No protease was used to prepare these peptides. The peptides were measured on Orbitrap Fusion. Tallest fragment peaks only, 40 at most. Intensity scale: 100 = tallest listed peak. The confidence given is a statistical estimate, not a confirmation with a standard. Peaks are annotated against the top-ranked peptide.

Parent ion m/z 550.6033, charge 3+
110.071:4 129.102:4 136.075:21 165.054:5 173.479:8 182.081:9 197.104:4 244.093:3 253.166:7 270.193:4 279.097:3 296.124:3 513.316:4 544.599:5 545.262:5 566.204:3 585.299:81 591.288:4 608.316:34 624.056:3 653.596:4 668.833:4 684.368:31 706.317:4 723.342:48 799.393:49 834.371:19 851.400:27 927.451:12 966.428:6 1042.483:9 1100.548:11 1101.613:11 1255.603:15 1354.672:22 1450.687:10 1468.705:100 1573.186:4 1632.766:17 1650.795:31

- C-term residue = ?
  It is tyrosine (Y).

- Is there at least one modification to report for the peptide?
  The answer is no.

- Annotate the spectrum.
  y1 (182.081); y2 (296.124); y5 (608.316); y6 (723.342); y7 (851.400); y8 (966.428); b2 (270.193); b5 (585.299); b6 (684.368); b7 (799.393); b8 (927.451); b9 (1042.483); b11 (1255.603); b12 (1354.672); b13 (1468.705); y2-NH3 (279.097); y5-NH3 (591.288); y6-NH3 (706.317); y7-NH3 (834.371); b2-NH3 (253.166); b12-H2O^2 (668.833); parent-H2O^3 (544.599); DQ internal (244.093); Y immonium (136.075)

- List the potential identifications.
  1. IREADVDQDGRVNY (prob. 99%)

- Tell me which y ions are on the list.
  y1, y2, y5, y6, y7 and y8.